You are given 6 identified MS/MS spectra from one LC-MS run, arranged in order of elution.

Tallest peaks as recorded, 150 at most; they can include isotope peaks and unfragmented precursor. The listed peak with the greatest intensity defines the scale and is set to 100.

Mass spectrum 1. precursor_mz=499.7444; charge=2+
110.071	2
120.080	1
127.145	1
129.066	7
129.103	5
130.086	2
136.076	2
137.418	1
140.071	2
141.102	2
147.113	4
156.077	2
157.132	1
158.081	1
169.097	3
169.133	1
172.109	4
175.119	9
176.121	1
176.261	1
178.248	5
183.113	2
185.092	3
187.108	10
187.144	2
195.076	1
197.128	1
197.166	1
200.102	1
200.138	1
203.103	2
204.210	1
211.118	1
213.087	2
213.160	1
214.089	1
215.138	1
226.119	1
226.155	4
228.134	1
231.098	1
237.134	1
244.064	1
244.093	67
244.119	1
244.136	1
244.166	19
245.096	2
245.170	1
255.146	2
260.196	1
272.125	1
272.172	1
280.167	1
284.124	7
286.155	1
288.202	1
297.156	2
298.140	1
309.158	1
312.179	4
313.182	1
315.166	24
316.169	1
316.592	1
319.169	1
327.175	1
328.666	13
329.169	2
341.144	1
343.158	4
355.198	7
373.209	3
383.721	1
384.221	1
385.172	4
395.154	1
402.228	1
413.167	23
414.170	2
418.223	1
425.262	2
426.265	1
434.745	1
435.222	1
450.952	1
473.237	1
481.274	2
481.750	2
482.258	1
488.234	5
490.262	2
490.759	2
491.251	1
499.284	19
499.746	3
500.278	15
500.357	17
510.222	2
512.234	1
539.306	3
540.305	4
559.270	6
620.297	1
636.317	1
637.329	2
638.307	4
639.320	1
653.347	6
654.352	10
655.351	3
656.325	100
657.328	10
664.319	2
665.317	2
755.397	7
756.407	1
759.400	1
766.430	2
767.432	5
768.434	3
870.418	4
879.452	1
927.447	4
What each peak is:
  147.113 y1+
  244.166 y2+
  373.209 y3+
  488.234 y4+
  559.270 y5+
  656.325 y6+
  328.666 y6++
  755.397 y7+
  870.418 y8+
  927.447 y9+
  129.066 b2+
  244.093 b3+
  343.158 b4+
  129.103 y1-H2O+
  130.086 y1-NH3+
  226.155 y2-H2O+
  355.198 y3-H2O+
  315.166 a4+
  499.746 precursor++
  141.102 internal-PA-CO
  169.097 internal-PA
  169.133 internal-VP-CO
  197.128 internal-VP
  272.125 internal-GDV
  284.124 internal-PAD
  413.167 internal-PADE
  510.222 internal-PADEP
  245.170 y2+ 13C
  316.169 a4+ 13C
  329.169 y6++ 13C
  414.170 internal-PADE 13C
  657.328 y6+ 13C
  756.407 y7+ 13C
Top candidate: AGDVPADEPK
Certainty: 99%
Lower-ranked matches: none
Probably co-isolated: ETINNLHR, charge 2, m/z 498.77; its peaks: y1+ 175.119, b2+ 231.098, y2+ 312.179, y3+ 425.262, y4+ 539.306, y5+ 653.347, y6+ 766.430

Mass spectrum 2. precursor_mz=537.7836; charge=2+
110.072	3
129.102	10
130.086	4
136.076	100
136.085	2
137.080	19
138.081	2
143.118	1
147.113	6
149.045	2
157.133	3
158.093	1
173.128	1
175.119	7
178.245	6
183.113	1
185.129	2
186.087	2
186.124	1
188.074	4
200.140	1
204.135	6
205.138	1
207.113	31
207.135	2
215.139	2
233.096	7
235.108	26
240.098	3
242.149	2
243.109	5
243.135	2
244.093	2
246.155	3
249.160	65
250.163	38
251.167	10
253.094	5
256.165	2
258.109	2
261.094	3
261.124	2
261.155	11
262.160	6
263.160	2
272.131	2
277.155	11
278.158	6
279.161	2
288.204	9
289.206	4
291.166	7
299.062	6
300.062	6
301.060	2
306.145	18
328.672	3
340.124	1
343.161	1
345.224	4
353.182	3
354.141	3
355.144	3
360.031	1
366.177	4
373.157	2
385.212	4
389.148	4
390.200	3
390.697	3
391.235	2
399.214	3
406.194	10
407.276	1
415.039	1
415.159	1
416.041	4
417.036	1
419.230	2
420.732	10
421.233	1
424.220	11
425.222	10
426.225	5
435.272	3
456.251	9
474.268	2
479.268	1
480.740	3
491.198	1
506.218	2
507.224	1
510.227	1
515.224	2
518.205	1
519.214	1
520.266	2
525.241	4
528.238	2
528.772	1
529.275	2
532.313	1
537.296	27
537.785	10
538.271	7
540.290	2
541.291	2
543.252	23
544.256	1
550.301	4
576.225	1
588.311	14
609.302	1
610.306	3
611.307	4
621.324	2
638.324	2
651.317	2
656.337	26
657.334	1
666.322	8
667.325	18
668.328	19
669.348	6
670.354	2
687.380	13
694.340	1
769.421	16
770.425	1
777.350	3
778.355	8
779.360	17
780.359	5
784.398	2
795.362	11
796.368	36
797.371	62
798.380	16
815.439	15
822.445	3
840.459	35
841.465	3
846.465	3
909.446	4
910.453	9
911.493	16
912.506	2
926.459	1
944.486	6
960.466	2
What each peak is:
  147.113 y1+
  204.135 y2+
  291.166 y3+
  406.194 y4+
  543.252 y5+
  272.131 y5++
  656.337 y6+
  328.672 y6++
  769.421 y7+
  385.212 y7++
  840.459 y8+
  420.732 y8++
  911.493 y9+
  456.251 y9++
  235.108 b2+
  306.145 b3+
  419.230 b4+
  532.313 b5+
  784.398 b7+
  129.102 y1-H2O+
  130.086 y1-NH3+
  186.124 y2-H2O+
  525.241 y5-H2O+
  638.324 y6-H2O+
  822.445 y8-H2O+
  207.113 a2+
  391.235 a4+
  529.275 precursor-NH3++
  537.785 precursor++
  157.133 internal-AL-CO
  185.129 internal-AL
  253.094 internal-HD
  256.165 internal-AAL
  340.124 internal-HDS
  366.177 internal-LHD
  435.272 internal-ALLH
  110.072 imm(H)
  136.076 imm(Y)
  137.080 imm(Y) 13C
  138.081 imm(Y) 13C2
  205.138 y2+ 13C
  421.233 y8++ 13C
  544.256 y5+ 13C
  770.425 y7+ 13C
  841.465 y8+ 13C
Top candidate: YAALLHDSGK
Certainty: 99%
Lower-ranked matches: none
Probably co-isolated: MEQVNEVAR, charge 2, m/z 538.26; its peaks: y1+ 175.119, y2+ 246.155, y3+ 345.224, b3+ 389.148, y4+ 474.268, y5+ 588.311, y6+ 687.380, y7+ 815.439, y8+ 944.486

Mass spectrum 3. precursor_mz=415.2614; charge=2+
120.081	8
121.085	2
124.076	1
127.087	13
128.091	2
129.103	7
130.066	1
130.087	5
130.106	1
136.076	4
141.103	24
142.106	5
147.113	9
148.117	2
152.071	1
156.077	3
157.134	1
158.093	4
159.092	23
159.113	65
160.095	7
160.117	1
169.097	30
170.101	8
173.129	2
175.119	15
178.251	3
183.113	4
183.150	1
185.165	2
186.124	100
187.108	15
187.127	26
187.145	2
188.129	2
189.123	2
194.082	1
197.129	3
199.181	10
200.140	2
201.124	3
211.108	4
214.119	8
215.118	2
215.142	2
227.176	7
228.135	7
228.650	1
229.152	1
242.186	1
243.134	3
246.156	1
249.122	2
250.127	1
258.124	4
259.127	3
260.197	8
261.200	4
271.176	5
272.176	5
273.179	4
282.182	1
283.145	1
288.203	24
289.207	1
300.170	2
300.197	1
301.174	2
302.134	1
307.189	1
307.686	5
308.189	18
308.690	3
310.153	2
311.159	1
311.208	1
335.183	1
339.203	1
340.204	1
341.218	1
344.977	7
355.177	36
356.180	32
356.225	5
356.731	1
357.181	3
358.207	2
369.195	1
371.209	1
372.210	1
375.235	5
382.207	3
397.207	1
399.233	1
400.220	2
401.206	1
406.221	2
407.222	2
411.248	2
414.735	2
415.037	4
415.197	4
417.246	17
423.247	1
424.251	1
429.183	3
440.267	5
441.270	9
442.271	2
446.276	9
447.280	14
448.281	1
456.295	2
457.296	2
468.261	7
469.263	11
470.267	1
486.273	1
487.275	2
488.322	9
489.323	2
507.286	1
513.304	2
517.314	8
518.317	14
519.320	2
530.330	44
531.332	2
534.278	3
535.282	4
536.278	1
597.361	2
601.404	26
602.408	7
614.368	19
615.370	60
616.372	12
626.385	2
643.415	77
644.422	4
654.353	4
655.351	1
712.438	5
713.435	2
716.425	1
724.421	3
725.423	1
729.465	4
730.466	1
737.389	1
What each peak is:
  175.119 y1+
  288.203 y2+
  417.246 y3+
  530.330 y4+
  643.415 y5+
  187.108 b2+
  158.093 y1-NH3+
  271.176 y2-NH3+
  399.233 y3-H2O+
  400.220 y3-NH3+
  513.304 y4-NH3+
  626.385 y5-NH3+
  169.097 b2-H2O+
  282.182 b3-H2O+
  159.113 a2+
  160.117 a2+ 13C
  170.101 b2-H2O+ 13C
  289.207 y2+ 13C
  531.332 y4+ 13C
  644.422 y5+ 13C
Top candidate: SVILELR
Certainty: 99%
Lower-ranked matches: none

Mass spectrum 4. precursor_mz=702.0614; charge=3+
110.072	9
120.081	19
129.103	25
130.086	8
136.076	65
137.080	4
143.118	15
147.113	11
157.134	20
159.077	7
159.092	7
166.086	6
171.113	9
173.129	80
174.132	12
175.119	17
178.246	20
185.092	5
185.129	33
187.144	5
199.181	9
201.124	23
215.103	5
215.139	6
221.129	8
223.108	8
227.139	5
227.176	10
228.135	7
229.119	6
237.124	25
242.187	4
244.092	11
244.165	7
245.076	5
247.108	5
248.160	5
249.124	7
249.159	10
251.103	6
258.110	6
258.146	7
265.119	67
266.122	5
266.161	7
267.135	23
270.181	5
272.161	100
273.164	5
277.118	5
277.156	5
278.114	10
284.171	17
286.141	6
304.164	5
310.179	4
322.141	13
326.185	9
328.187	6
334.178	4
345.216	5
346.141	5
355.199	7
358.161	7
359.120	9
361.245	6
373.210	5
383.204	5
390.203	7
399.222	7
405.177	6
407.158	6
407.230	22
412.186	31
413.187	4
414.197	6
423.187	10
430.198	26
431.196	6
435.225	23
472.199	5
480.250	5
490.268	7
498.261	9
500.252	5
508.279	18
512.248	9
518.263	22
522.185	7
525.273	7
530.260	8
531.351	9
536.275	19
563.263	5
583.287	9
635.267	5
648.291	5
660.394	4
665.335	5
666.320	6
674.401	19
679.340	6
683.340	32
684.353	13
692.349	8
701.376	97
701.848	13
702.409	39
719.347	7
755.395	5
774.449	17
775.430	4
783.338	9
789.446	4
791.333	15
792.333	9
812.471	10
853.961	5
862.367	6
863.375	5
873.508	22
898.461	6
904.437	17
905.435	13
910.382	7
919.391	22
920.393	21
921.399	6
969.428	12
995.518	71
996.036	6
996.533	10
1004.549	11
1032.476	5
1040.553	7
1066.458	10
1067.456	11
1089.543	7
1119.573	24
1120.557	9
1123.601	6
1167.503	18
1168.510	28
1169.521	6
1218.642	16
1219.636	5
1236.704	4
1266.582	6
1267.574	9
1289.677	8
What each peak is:
  175.119 y1+
  304.164 y2+
  530.260 y4+
  898.461 y8+
  995.518 y9+
  498.261 y9++
  1123.601 y10+
  1236.704 y11+
  789.446 y14++
  853.961 y15++
  996.036 y18++
  171.113 b2+
  270.181 b3+
  755.395 b7+
  512.248 y4-H2O+
  143.118 a2+
  242.187 a3+
  996.533 y18++ 13C
Top candidate: IGVQEDILLKPGPLTPEER
Certainty: 90%
Lower-ranked matches: none
Probably co-isolated: IAVDMVNEGLITK, charge 2, m/z 701.89; its peaks: y1+ 147.113, b2+ 185.129, y2+ 248.160, y3+ 361.245, b4+ 399.222, y5+ 531.351, y6+ 660.394, y8+ 873.508, y9+ 1004.549, y10+ 1119.573, y11+ 1218.642, y12+ 1289.677

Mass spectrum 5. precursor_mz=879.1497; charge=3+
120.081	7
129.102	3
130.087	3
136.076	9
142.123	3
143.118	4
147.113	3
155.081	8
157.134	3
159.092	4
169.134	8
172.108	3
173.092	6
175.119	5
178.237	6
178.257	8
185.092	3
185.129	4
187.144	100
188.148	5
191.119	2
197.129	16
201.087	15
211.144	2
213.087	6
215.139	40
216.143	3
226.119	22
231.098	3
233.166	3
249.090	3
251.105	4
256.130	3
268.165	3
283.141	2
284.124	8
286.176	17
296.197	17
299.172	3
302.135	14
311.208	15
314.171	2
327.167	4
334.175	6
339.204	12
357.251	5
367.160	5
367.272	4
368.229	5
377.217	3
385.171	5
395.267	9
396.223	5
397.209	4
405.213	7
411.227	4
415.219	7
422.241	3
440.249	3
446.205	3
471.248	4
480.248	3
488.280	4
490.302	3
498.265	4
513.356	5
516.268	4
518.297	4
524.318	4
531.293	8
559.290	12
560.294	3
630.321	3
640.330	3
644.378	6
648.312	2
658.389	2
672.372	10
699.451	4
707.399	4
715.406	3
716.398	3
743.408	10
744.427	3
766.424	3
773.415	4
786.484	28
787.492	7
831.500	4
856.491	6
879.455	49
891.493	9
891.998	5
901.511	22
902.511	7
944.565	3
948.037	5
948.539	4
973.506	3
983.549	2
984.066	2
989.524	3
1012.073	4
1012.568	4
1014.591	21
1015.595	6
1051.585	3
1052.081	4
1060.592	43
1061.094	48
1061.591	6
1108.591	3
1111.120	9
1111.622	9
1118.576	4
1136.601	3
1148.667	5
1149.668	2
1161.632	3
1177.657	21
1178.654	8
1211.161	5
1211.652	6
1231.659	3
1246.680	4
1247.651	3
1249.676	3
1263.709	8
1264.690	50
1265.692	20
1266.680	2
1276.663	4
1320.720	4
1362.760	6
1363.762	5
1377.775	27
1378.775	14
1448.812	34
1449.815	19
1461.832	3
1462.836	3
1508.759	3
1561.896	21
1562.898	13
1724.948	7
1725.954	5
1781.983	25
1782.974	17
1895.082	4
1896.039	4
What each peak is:
  147.113 y1+
  357.251 y3+
  513.356 y4+
  699.451 y6+
  786.484 y7+
  901.511 y8+
  1014.591 y9+
  1177.657 y10+
  1264.690 y11+
  1377.775 y12+
  1448.812 y13+
  1561.896 y14+
  1724.948 y15+
  1781.983 y16+
  891.493 y16++
  1895.082 y17+
  948.037 y17++
  983.549 y18++
  1012.073 y19++
  1060.592 y20++
  1111.120 y21++
  1211.161 y23++
  215.139 b2+
  286.176 b3+
  415.219 b4+
  516.268 b5+
  129.102 y1-H2O+
  130.087 y1-NH3+
  1246.680 y11-H2O+
  716.398 y13-NH3++
  1051.585 y20-H2O++
  197.129 b2-H2O+
  268.165 b3-H2O+
  397.209 b4-H2O+
  187.144 a2+
  155.081 internal-PG
  157.134 internal-IA-CO
  173.092 internal-AE-CO
  185.129 internal-IA
  201.087 internal-AE
  211.144 internal-PL
  213.087 internal-ET-H2O
  226.119 internal-PGA
  231.098 internal-ET
  251.105 internal-SY
  256.130 internal-TPG
  284.124 internal-AET-H2O
  299.172 internal-GAIG
  302.135 internal-AET
  314.171 internal-IAE
  327.167 internal-TPGA
  334.175 internal-IGY
  339.204 internal-PGAI
  385.171 internal-ETPG
  396.223 internal-PGAIG
  405.213 internal-AIGY
  559.290 internal-PGAIGY
  136.076 imm(Y)
  188.148 a2+ 13C
  216.143 b2+ 13C
  560.294 internal-PGAIGY 13C
  787.492 y7+ 13C
  891.998 y16++ 13C
  902.511 y8+ 13C
  948.539 y17++ 13C
  1012.568 y19++ 13C
  1015.595 y9+ 13C
  1052.081 y20-H2O++ 13C
  1061.094 y20++ 13C
  1061.591 y20++ 13C2
  1111.622 y21++ 13C
  1178.654 y10+ 13C
  1265.692 y11+ 13C
  1378.775 y12+ 13C
  1449.815 y13+ 13C
  1562.898 y14+ 13C
  1725.954 y15+ 13C
  1782.974 y16+ 13C
Top candidate: TIAETPGAIGYLALSYIDSSVRPLK
Certainty: 99%
Lower-ranked matches: none
Probably co-isolated: VPVVVDGFISTAGALLAK, charge 2, m/z 879.02; its peaks: b3+ 296.197, b4+ 395.267, y9+ 831.500, y12+ 1148.667, y14+ 1362.760, y15+ 1461.832

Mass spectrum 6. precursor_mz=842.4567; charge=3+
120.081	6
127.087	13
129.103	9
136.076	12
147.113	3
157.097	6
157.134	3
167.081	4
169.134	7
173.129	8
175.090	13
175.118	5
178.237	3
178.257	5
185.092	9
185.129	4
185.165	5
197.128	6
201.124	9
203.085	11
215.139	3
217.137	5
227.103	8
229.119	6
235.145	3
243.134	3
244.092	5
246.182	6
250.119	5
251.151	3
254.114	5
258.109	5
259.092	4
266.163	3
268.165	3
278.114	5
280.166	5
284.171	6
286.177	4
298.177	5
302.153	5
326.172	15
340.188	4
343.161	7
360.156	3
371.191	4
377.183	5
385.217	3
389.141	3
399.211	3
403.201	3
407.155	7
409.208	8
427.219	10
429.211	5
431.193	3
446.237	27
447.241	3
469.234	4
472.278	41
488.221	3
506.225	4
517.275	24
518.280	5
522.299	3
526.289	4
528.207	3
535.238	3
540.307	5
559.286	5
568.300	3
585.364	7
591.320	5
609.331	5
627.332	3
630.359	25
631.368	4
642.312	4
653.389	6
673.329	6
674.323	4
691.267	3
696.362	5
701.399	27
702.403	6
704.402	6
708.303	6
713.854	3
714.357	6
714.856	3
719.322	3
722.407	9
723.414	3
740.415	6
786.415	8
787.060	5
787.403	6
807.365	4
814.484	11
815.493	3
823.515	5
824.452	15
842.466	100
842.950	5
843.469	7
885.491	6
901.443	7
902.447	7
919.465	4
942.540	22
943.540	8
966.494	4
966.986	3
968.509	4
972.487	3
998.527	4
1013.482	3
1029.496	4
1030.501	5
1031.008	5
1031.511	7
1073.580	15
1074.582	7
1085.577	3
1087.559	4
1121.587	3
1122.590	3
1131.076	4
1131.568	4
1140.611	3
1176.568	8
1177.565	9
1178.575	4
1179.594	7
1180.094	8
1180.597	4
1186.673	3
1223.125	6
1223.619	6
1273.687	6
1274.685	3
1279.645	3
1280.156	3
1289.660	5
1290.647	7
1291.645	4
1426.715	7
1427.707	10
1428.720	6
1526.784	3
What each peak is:
  175.118 y1+
  446.237 y4+
  517.275 y5+
  630.359 y6+
  701.399 y7+
  814.484 y8+
  942.540 y10+
  1073.580 y11+
  1186.673 y12+
  1273.687 y13+
  201.124 b2+
  298.177 b3+
  526.289 b5+
  627.332 b6+
  740.415 b7+
  429.211 y4-NH3+
  280.166 b3-H2O+
  609.331 b6-H2O+
  722.407 b7-H2O+
  173.129 a2+
  842.466 precursor+++
  326.172 internal-PVE
  343.161 internal-PSAS
  403.201 internal-ASIM
  427.219 internal-PVET
  540.307 internal-PVETI
  653.389 internal-PVETIL
  447.241 y4+ 13C
  518.280 y5+ 13C
  631.368 y6+ 13C
  702.403 y7+ 13C
  723.414 b7-H2O+ 13C
  815.493 y8+ 13C
  943.540 y10+ 13C
  1074.582 y11+ 13C
  1274.685 y13+ 13C
Top candidate: SLPVETILSGPSASIMGALALAPSSR
Certainty: 98%
Lower-ranked matches: none
Probably co-isolated: AMVENYVISPSLEEYLVHLFQDLNSSTHK, charge 4, m/z 841.67; its peaks: y1+ 147.113, b2+ 203.085, y2+ 284.171, b3+ 302.153, y3+ 385.217, y5+ 559.286, y6+ 673.329, b6+ 708.303, y7+ 786.415, y8+ 901.443, y9+ 1029.496, y10+ 1176.568, y11+ 1289.660, y12+ 1426.715

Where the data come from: Sampled organism(s): Moorella thermoacetica ATCC 39073. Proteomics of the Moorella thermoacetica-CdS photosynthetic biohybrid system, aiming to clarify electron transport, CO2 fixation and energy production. Experimental condition: strain: ATCC 39073. Proteins were proteolysed with trypsin. MS/MS on Orbitrap Fusion Lumos, fragmentation by HCD.